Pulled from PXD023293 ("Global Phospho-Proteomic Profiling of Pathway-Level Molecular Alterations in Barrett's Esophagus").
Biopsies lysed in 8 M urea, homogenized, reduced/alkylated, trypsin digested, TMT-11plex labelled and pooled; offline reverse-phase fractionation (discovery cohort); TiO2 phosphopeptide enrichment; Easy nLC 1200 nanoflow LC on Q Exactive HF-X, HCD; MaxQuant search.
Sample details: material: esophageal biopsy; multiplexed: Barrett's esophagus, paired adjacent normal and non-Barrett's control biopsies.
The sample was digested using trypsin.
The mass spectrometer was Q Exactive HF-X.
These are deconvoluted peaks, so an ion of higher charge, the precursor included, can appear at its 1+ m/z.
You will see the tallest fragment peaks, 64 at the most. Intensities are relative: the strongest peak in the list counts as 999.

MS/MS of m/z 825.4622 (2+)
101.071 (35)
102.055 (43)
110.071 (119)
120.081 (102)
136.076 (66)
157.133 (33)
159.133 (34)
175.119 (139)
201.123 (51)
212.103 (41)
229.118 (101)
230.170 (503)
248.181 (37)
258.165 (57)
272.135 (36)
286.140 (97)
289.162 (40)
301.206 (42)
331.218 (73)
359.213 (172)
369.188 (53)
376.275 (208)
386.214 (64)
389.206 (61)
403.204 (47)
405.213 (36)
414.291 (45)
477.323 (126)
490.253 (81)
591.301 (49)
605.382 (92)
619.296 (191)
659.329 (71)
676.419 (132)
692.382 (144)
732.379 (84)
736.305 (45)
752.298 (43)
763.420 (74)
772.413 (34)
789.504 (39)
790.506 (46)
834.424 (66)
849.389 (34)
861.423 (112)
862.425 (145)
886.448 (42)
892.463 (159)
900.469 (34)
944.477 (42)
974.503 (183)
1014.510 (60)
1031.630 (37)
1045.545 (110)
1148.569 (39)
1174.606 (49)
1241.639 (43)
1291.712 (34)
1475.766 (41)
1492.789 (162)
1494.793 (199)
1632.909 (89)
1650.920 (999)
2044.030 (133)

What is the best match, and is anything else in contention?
{"(+229.16)-EMELELAQTK(+229.16)": "99%"}

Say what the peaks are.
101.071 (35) [immonium Q]
102.055 (43) [immonium E]
110.071 (119) [unassigned]
120.081 (102) [unassigned]
136.076 (66) [unassigned]
157.133 (33) [unassigned]
159.133 (34) [unassigned]
175.119 (139) [unassigned]
201.123 (51) [unassigned]
212.103 (41) [unassigned]
229.118 (101) [unassigned]
230.170 (503) [whole tag]
248.181 (37) [unassigned]
258.165 (57) [unassigned]
272.135 (36) [unassigned]
286.140 (97) [unassigned]
289.162 (40) [unassigned]
301.206 (42) [unassigned]
331.218 (73) [a1]
359.213 (172) [b1]
369.188 (53) [unassigned]
376.275 (208) [y1]
386.214 (64) [unassigned]
389.206 (61) [unassigned]
403.204 (47) [unassigned]
405.213 (36) [unassigned]
414.291 (45) [unassigned]
477.323 (126) [y2]
490.253 (81) [b2]
591.301 (49) [a3]
605.382 (92) [y3]
619.296 (191) [b3]
659.329 (71) [unassigned]
676.419 (132) [y4]
692.382 (144) [unassigned]
732.379 (84) [b4]
736.305 (45) [unassigned]
752.298 (43) [unassigned]
763.420 (74) [unassigned]
772.413 (34) [unassigned]
789.504 (39) [y5]
790.506 (46) [unassigned]
834.424 (66) [unassigned]
849.389 (34) [unassigned]
861.423 (112) [b5]
862.425 (145) [unassigned]
886.448 (42) [unassigned]
892.463 (159) [unassigned]
900.469 (34) [unassigned]
944.477 (42) [unassigned]
974.503 (183) [b6]
1014.510 (60) [unassigned]
1031.630 (37) [y7]
1045.545 (110) [b7]
1148.569 (39) [unassigned]
1174.606 (49) [unassigned]
1241.639 (43) [unassigned]
1291.712 (34) [y9]
1475.766 (41) [unassigned]
1492.789 (162) [unassigned]
1494.793 (199) [unassigned]
1632.909 (89) [unassigned]
1650.920 (999) [unassigned]
2044.030 (133) [unassigned]

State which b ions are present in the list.
b1, b2, b3, b4, b5, b6 and b7.

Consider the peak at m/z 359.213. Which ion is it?
Peak m/z 359.213 -> b1: the first residue (E), charge 1+.

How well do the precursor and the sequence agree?
Theoretical m/z 825.4629; mass error -0.8 ppm.